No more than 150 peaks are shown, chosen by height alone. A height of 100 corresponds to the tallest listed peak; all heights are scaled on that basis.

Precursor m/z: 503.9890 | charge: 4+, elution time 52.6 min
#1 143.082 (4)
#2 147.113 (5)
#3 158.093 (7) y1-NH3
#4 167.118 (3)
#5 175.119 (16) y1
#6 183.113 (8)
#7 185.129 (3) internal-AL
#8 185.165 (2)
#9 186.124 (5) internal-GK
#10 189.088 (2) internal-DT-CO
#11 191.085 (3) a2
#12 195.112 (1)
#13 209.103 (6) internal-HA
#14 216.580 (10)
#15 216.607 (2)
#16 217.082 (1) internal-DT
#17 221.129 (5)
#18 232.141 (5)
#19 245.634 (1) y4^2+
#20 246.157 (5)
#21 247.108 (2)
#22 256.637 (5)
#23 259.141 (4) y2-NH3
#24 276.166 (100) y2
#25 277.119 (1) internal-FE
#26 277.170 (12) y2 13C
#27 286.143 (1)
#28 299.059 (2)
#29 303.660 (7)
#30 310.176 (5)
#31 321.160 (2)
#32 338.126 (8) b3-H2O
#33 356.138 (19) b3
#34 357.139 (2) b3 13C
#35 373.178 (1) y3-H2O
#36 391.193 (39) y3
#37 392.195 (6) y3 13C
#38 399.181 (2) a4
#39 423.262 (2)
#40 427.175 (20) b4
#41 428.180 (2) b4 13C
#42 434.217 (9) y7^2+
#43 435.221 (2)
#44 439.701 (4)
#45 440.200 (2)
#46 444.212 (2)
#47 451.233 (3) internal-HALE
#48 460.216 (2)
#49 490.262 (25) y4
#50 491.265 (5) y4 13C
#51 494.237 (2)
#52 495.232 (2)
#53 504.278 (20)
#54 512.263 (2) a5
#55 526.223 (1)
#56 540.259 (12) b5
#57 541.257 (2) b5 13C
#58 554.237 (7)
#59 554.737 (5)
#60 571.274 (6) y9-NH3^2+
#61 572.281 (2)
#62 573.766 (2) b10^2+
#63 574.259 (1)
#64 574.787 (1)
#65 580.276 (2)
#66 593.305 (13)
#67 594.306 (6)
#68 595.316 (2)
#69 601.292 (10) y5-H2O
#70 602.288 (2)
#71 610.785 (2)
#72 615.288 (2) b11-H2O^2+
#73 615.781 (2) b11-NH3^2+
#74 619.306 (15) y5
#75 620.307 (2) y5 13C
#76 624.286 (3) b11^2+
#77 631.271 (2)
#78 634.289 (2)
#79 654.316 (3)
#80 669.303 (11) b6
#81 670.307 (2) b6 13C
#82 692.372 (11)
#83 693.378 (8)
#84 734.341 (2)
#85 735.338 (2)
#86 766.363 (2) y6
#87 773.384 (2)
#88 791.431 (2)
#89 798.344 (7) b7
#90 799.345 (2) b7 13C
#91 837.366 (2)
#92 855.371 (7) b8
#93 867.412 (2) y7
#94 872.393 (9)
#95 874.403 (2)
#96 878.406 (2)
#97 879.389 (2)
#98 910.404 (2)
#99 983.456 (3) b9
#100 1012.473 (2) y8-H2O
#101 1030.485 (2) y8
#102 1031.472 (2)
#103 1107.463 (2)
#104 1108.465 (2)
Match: SMHALEEGKYTFEVDTR (0.99)
Mods: none; Formula: C87H133N23O30S; Monoisotopic mass: 2011.9309 Da; Precursor error: -2.0 ppm; Explained intensity: 65%; Protein's organism: Streptococcus mutans

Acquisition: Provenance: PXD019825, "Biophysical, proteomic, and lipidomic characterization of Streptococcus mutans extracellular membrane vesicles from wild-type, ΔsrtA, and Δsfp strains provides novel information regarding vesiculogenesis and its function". The sample originates from Streptococcus mutans serotype C. Proteolysis was carried out with trypsin. Instrument of acquisition: Q Exactive HF.